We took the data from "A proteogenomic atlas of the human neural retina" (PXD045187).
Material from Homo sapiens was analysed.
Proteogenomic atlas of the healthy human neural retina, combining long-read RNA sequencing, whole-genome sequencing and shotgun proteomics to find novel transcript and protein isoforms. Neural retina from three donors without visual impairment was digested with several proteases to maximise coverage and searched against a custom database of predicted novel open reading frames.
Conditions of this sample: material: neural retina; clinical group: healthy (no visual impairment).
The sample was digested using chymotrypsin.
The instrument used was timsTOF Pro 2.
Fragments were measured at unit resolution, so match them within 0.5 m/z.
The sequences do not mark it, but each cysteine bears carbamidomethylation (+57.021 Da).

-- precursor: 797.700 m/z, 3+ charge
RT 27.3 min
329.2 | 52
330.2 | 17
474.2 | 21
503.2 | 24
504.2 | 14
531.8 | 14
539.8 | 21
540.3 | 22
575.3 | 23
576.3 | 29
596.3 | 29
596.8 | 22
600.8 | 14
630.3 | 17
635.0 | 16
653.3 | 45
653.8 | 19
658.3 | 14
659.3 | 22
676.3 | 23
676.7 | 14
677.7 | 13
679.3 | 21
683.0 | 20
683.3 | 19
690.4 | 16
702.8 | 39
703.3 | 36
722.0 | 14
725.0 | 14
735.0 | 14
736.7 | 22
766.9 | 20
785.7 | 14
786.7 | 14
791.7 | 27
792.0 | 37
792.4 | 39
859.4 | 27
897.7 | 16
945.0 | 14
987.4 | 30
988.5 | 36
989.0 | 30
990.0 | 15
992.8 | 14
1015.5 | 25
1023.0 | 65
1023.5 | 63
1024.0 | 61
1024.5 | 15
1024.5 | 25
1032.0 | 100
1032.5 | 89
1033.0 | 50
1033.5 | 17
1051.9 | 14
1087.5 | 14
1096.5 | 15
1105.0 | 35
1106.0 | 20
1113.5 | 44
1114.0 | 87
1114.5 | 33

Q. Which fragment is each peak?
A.
mz,ion
329.2,y2
474.2,b8 2+
503.2,y4
539.8,b9 2+
575.3,b5
596.3,b10 2+
600.8,y10 2+
653.3,b11 2+
690.4,b6
702.8,b12 2+
766.9,b13 2+
792.0,parent-H2O 3+
859.4,y7
945.0,b16 2+
987.4,y8
988.5,b17 2+
1023.0,y17 2+
1032.0,b18 2+
1087.5,y18 2+
1114.0,b19 2+

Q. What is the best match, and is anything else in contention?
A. {"SMKEVDEQMLNVQNKNSSYF": "99%"}

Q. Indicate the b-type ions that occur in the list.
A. b5, b6, b8, b9, b10, b11, b12, b13, b16, b17, b18 and b19.

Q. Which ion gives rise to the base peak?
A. m/z 1032.0 corresponds to b18 2+, i.e. the first 18 residues (SMKEVDEQMLNVQNKNSS), charge 2+.